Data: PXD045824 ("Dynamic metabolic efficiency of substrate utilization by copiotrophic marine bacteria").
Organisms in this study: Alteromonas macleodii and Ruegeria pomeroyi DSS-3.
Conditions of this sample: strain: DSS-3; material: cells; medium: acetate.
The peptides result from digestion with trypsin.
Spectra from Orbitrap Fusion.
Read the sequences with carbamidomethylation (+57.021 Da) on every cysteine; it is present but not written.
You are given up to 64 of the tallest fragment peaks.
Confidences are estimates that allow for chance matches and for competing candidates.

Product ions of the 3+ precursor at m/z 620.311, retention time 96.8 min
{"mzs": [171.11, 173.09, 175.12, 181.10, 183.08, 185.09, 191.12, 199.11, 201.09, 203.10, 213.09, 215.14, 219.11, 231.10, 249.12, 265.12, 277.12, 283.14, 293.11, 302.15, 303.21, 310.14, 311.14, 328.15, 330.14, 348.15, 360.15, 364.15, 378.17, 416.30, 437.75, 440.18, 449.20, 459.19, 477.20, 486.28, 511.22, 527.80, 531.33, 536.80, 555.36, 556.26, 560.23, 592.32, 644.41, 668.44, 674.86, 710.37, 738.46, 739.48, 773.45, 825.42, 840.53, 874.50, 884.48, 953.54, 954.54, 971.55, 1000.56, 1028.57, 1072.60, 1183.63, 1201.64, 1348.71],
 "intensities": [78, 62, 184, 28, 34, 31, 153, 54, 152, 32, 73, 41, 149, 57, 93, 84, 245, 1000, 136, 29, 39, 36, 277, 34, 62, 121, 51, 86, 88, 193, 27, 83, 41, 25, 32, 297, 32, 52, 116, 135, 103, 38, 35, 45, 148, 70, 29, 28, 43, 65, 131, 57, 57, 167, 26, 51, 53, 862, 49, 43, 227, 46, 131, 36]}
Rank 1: FYEAFETPTELDLKR
Confidence: 99%
PTMs: none; Chemical formula: C86H127N19O27; Backbone bonds with an ion: 13 of 14; Protein: Glutamate--tRNA ligase 1 (gltX1, Q5LWB2); Location: 95-109; Species: Ruegeria pomeroyi; Neutral mass: 1857.911 Da; Order not shown by the fragments: F1-Y2
Matched peaks:
- 175.12: y1
- 303.21: y2
- 416.30: y3
- 531.33: y4
- 644.41: y5
- 773.45: y6
- 874.50: y7
- 437.75: y7++
- 971.55: y8
- 486.28: y8++
- 1072.60: y9
- 536.80: y9++
- 1201.64: y10
- 1348.71: y11
- 674.86: y11++
- 710.37: y12++
- 311.14: b2
- 440.18: b3
- 511.22: b4
- 953.54: y8-H2O
- 527.80: y9-H2O++
- 1183.63: y10-H2O
- 592.32: y10-H2O++
- 283.14: a2
- 171.11: internal TP-CO
- 173.09: internal EA-CO
- 181.10: internal TP-H2O
- 183.08: internal EA-H2O
- 191.12: internal AF-CO
- 199.11: internal TP
- 201.09: internal EA
- 203.10: internal ET-CO
- 213.09: internal ET-H2O
- 219.11: internal AF
- 231.10: internal ET
- 249.12: internal FE-CO
- 265.12: internal YE-CO
- 277.12: internal FE
- 293.11: internal YE
- 310.14: internal ETP-H2O
- 328.15: internal ETP
- 330.14: internal EAF-H2O
- 348.15: internal EAF
- 360.15: internal FET-H2O
- 364.15: internal YEA
- 378.17: internal FET
- 449.20: internal AFET
- 477.20: internal EAFE
- 556.26: internal PTELD
- 954.54: y8-H2O isotope